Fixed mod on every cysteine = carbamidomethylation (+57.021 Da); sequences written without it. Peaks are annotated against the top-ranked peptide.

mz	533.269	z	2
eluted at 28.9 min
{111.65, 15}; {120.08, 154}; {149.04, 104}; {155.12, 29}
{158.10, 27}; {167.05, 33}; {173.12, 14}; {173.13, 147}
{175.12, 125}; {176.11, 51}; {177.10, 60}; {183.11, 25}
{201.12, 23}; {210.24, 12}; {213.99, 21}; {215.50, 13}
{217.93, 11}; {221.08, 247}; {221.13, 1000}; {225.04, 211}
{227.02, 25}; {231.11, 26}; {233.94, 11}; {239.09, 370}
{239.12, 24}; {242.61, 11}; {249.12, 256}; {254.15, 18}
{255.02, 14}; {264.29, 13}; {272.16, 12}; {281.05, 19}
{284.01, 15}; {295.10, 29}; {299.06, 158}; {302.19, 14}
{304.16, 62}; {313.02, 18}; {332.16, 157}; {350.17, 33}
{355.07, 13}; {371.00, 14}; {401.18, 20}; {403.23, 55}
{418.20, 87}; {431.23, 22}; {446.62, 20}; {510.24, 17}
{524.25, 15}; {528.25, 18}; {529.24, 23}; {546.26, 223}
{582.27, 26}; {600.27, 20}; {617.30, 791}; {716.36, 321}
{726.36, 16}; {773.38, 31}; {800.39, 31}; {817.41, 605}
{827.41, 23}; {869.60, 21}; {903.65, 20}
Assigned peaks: Imm-F 120.08, internal TV-CO 173.13, y(1) 175.12, internal TV-H2O 183.11, internal TV 201.12, a(2) 221.13, b(2)-H2O 231.11, b(2) 249.12, internal TVA-H2O 254.15, internal TVA 272.16, y(2) 304.16, b(3)-H2O 332.16, b(3) 350.17, y(3)-NH3 401.18, y(3) 418.20, b(4)-H2O 431.23, y(4)-H2O 528.25, y(4)-NH3 529.24, y(4) 546.26, y(5)-NH3 600.27, y(5) 617.30, y(6) 716.36, y(7)-NH3 800.39, y(7) 817.41
Proposed sequence: TFTVAQNER (99%)
PTMs: none
Observed mass: 1064.523 Da

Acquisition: The sample originates from Homo sapiens. Fragmentation technique: HCD.